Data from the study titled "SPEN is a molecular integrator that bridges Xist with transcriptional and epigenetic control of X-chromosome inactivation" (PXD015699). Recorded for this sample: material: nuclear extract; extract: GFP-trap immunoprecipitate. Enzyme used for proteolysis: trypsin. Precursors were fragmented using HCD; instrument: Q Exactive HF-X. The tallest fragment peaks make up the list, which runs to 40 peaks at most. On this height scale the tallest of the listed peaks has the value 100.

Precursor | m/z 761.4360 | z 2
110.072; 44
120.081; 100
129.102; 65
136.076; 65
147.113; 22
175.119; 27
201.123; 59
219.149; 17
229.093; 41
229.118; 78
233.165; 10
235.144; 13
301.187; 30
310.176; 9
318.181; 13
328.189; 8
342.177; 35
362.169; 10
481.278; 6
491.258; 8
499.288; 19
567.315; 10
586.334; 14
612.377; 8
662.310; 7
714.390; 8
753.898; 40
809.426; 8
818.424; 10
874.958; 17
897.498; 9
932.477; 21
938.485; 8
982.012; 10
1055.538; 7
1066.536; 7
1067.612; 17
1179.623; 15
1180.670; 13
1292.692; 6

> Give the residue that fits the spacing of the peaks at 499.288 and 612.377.
The residue mass of leucine or isoleucine (L/I) is 113.084, which matches the gap of 113.089.

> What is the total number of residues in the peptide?
The peptide is 15 residues long.

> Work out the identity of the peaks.
y1 = 147.113, y3 = 301.187, y5 = 499.288, y6 = 612.377, y9 = 897.498, y11 = 1067.612, b2 = 229.093, b3 = 342.177, y1-H2O = 129.102, y5-H2O = 481.278

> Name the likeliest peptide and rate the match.
#1 NNLLGLEGVLPTPGK | 99%
Another precursor seems to contribute: VEVYADADEILQEEIKEYK [z=3] - b2 = 229.118, y2 = 310.176, b3 = 328.189, y4 = 567.315, y7 = 938.485, y8 = 1066.536, y9 = 1179.623